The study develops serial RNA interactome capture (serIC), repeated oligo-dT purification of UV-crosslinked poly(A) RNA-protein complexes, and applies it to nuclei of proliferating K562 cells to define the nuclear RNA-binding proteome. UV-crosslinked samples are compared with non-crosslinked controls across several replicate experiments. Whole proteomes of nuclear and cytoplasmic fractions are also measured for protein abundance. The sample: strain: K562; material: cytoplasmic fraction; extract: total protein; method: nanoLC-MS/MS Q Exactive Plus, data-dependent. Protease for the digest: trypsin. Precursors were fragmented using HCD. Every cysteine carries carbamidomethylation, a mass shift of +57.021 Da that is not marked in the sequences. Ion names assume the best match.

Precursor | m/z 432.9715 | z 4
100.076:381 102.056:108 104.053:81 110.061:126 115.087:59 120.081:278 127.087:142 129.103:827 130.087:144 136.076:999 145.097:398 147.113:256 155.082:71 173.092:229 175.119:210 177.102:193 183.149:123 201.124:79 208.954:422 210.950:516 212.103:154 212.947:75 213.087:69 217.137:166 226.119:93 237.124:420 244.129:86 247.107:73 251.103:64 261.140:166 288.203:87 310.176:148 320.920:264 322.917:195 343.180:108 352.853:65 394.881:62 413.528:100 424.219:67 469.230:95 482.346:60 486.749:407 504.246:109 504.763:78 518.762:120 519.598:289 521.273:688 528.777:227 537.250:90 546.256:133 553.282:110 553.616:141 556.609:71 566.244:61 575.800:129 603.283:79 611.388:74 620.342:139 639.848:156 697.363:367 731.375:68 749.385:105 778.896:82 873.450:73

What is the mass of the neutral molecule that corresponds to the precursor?
Multiplying (m/z − 1.00728) by 4 gives a neutral mass of 1727.857 Da.

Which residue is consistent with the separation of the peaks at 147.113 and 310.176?
The residue mass of tyrosine (Y) is 163.063, which matches the gap of 163.063.

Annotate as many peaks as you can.
147.113 [y1 +K] | 310.176 [y2 +Y] | 424.219 [y3 +N] | 521.273 [y4 +P] | 261.140 [y4++] | 620.342 [y5 +V] | 749.385 [y6 +E] | 575.800 [y9++ +LCK] | 639.848 [y10++ +K] | 697.363 [y11++ +D] | 778.896 [y12++ +Y] | 519.598 [y12+++] | 553.282 [y13+++ +T] | 173.092 [b2 +AT] | 129.103 [y1-H2O] | 130.087 [y1-NH3] | 504.246 [y4-NH3] | 731.375 [y6-H2O] | 155.082 [b2-H2O] | 145.097 [a2] | 212.103 [internal PN] | 244.129 [internal DK] | 102.056 [imm. E] | 136.076 [imm. Y] | 553.616 [y13+++ isotope]

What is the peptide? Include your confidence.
{"ATYDKLCKEVPNYK": 0.99}

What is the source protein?
Small ribosomal subunit protein eS25 (RPS25, P62851), residues 53 to 66.